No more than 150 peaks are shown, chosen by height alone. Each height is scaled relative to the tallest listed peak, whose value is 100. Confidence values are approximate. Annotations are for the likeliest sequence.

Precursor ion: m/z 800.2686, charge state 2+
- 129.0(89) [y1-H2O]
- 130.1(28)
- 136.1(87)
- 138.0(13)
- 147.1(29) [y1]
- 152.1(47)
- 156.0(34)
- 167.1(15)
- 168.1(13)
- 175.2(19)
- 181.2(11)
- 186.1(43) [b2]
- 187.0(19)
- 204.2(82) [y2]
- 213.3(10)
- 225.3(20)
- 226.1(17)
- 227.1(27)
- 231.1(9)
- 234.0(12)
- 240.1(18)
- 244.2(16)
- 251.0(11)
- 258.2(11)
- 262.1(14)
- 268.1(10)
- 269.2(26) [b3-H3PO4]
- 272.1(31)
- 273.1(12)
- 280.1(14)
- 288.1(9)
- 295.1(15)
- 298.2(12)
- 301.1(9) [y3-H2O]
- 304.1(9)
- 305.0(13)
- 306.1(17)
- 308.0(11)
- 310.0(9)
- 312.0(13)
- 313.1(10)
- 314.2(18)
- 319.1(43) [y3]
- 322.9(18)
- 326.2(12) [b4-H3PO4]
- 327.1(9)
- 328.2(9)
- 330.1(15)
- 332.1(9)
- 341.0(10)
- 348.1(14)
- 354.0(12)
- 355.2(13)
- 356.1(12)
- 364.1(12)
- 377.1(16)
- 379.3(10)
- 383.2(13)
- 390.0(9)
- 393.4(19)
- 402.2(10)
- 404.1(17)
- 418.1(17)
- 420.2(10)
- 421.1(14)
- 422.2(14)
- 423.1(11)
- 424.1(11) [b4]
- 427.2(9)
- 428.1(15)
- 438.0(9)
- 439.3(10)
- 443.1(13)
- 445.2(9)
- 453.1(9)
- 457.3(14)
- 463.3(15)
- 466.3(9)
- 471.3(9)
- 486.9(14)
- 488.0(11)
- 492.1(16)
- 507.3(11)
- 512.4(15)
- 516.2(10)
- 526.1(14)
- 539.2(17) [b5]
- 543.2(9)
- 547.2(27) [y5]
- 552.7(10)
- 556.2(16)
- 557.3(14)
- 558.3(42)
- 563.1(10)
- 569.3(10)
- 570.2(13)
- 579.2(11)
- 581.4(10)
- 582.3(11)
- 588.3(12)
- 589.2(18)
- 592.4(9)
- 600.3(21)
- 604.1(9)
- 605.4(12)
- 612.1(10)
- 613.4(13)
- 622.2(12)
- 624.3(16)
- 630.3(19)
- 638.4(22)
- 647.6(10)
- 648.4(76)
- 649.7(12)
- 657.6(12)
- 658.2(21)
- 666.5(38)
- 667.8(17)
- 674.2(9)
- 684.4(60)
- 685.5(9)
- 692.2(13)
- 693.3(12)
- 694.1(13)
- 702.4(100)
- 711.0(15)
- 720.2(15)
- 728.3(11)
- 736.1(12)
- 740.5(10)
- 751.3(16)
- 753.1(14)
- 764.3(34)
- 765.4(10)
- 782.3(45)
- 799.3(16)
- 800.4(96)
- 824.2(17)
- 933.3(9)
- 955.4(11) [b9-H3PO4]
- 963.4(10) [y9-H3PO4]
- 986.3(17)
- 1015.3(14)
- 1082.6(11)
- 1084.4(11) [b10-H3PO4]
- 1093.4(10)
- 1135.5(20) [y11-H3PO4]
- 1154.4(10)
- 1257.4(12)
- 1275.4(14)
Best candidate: KGT(+79.97)GDCS(+79.97)DEEVDGK, firm
PTMs: phosphorylation on T3 and phosphorylation on S7; Intensity explained: 16%; Backbone bonds with an ion: 7 of 13

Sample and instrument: The origin of the sample is Mus musculus. Acquired on Orbitrap Fusion Lumos. Low-resolution MS/MS; allow 0.5 m/z on fragment masses.